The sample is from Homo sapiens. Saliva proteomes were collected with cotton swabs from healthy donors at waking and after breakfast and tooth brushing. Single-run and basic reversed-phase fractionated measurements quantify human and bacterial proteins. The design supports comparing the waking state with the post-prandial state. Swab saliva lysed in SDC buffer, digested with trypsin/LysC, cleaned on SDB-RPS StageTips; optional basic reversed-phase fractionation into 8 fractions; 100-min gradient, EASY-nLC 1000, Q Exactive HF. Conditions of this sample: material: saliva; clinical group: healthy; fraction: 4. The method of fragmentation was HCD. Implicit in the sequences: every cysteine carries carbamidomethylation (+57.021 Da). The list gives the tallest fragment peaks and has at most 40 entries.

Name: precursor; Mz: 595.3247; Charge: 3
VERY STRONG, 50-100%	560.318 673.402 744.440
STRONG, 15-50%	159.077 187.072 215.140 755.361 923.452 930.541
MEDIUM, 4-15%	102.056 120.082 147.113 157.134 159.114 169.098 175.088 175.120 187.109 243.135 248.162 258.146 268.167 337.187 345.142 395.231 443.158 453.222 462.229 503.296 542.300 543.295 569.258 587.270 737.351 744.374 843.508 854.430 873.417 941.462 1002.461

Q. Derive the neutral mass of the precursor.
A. A neutral mass of 1782.952 Da follows from (m/z − 1.00728) × 3.

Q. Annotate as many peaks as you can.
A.
- y1, 175.120
- y4, 503.296
- y5, 560.318
- y6, 673.402
- y7, 744.440
- y8, 843.508
- y9, 930.541
- b2, 243.135
- b5, 587.270
- b7, 755.361
- b8, 854.430
- b9, 941.462
- y5-NH3, 543.295
- b5-H2O, 569.258
- b7-H2O, 737.351
- b9-H2O, 923.452
- a1, 102.056
- a2, 215.140
- internal VS-CO, 159.114
- internal PA, 169.098
- internal VS, 187.109
- internal AVS, 258.146
- internal PAV, 268.167
- internal TQD, 345.142

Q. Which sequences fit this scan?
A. ELTQDPAVSVALGQTVR
Match probability: 99%